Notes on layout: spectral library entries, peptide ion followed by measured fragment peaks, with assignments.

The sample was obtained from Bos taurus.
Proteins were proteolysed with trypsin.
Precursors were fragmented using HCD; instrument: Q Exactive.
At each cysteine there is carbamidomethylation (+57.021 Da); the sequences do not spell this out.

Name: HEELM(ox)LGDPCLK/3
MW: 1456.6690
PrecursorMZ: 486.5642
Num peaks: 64
143.118 97
147.113 95 y1
155.081 38
157.133 19
169.133 31
171.113 50
173.055 38
185.165 64
187.107 38
189.087 44
197.129 29
200.140 29
201.124 21
213.159 63
216.385 23
216.416 56
217.082 69
218.150 63
228.134 30
242.150 34
249.160 19
251.103 22
254.150 19
260.197 20 y2
267.150 18
281.124 32
303.990 21
335.173 23
380.193 23
396.155 20 b3
409.555 25
409.889 30
451.210 23
451.740 26
452.242 31
471.292 41
494.258 33
503.265 87
506.766 39
507.258 94
509.236 75 b4
516.263 21
517.280 95 y4
549.244 24
561.298 41
565.303 28
569.299 22
618.294 44
631.342 48
632.318 27
656.270 48 b5
657.376 59
660.368 46
689.326 27 y6
698.352 58
718.387 21
731.376 24
744.424 20
756.445 54
759.435 100
796.367 21
802.412 94 y7
902.474 42
936.407 20
Confidence in the match: near certain, 99%

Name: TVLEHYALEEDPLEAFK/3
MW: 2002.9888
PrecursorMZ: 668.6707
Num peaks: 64
147.112 19 y1
173.128 100 a2
183.149 8
185.165 6
201.088 7 int(EA)
201.123 33 b2
215.139 8 int(LE-CO)
242.149 6
243.134 8 int(LE)
244.166 9
294.182 10 y2
303.965 10
304.007 9
340.187 7 int(PLE)
352.702 31 y6²⁺
355.070 8
356.112 6
359.029 20
360.030 22
361.027 9
365.216 15 y3
380.192 12 int(LEH)
411.222 9 int(PLEA)
429.087 9
430.089 9
431.085 6
494.260 11 y4
543.256 9 int(LEHY)
549.295 8
591.987 8
607.341 8 y5
614.294 14
704.396 73 y6
727.378 10
743.368 11 b6
744.389 7
781.384 7 y13²⁺
781.880 9 y13²⁺ M+1
812.394 7
814.409 29 b7
819.431 19 y7
820.422 8
848.446 12
849.444 14
853.401 7
856.422 11
862.438 7
883.378 10
894.432 6
902.458 9 y15²⁺
902.942 13
927.495 13 b8
947.507 7
948.470 21 y8
994.393 7
1011.419 9
1056.539 11 b9
1077.515 16 y9
1078.501 9
1100.499 11
1190.587 8 y10
1261.628 11 y11
1300.598 7 b11
1424.695 6 y12
Confidence in the match: near certain, 99%

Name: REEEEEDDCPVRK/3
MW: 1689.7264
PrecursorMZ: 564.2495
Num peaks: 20
147.113 17 y1
172.938 11
234.355 13
247.772 13
250.173 36 y4²⁺
303.977 68
304.019 23
330.188 67 y5²⁺
456.641 15
499.337 100 y4
544.237 38 b4
558.245 24 prec-H2O³⁺
659.374 16 y5
673.279 48 b5
689.269 24
802.329 18 b6
889.427 19 y7
917.348 36 b7
1032.381 45 b8
1257.740 15
Confidence in the match: near certain, 99%